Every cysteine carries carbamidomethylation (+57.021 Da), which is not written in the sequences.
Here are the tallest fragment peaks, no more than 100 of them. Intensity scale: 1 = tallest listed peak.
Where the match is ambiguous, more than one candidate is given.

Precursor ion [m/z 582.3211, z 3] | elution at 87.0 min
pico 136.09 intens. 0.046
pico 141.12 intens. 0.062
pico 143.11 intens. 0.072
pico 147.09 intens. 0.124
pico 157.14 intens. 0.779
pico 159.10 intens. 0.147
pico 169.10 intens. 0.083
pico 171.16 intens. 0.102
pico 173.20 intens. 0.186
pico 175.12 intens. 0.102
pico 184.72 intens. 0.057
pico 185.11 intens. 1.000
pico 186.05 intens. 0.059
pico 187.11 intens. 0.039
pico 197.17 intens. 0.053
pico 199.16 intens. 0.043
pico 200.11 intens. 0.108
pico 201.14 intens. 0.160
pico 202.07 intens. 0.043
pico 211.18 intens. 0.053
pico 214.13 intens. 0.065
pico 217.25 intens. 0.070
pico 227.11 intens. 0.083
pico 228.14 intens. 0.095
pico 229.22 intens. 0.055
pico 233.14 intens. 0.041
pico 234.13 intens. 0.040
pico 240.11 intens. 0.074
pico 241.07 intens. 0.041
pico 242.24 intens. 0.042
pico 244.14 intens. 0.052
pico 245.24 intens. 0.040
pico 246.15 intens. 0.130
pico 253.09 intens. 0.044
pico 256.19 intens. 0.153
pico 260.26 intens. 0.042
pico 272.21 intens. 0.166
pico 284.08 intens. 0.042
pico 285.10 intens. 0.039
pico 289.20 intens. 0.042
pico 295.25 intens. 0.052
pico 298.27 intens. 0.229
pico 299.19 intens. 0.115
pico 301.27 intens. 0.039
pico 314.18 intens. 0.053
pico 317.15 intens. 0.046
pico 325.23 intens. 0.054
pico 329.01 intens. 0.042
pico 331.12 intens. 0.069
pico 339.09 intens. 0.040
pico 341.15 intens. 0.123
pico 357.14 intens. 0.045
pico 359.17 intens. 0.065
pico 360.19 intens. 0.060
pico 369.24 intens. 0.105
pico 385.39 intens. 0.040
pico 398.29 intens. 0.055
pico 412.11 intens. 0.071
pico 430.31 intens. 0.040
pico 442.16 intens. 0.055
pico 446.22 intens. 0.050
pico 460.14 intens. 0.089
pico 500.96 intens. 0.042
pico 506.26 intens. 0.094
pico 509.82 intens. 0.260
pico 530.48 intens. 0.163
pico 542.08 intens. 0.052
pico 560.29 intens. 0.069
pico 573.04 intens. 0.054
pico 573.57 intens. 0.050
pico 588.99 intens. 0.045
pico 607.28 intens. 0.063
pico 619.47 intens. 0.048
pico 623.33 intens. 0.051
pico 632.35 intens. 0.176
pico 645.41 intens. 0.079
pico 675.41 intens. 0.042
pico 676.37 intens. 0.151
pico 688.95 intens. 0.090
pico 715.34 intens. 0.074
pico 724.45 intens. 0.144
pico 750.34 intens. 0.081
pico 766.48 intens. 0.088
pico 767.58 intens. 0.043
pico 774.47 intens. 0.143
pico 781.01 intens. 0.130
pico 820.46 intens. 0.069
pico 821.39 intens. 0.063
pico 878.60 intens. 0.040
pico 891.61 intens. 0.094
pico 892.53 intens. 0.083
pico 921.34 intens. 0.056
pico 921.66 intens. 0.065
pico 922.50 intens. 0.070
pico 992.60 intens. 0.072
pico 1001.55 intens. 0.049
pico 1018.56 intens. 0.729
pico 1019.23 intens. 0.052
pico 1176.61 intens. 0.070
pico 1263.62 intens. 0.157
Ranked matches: {"LALALSGTPFEDNRIK": "99%"}
Modified residues: none; Precursor mass error: -6.0 ppm; Intensity explained: 45%; From protein: Glutathione transferase (AB1Y20_001821, A0AB34K9P9); Stretches of unproven order: L1-A2, P9-F10, N13-R14
Assigned peaks:
| m/z | ion |
|---|---|
| 147.09 | y1+ |
| 260.26 | y2+ |
| 530.48 | y4+ |
| 645.41 | y5+ |
| 774.47 | y6+ |
| 1018.56 | y8+ |
| 509.82 | y8++ |
| 560.29 | y9++ |
| 1176.61 | y10+ |
| 588.99 | y10++ |
| 1263.62 | y11+ |
| 632.35 | y11++ |
| 688.95 | y12++ |
| 724.45 | y13++ |
| 781.01 | y14++ |
| 185.11 | b2+ |
| 298.27 | b3+ |
| 369.24 | b4+ |
| 398.29 | y3-H2O+ |
| 157.14 | a2+ |

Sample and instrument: The sample originates from Prymnesium parvum. For digestion, trypsin was used. Instrument: Orbitrap Fusion (fragmentation by HCD). Fragment tolerance: 0.5 m/z.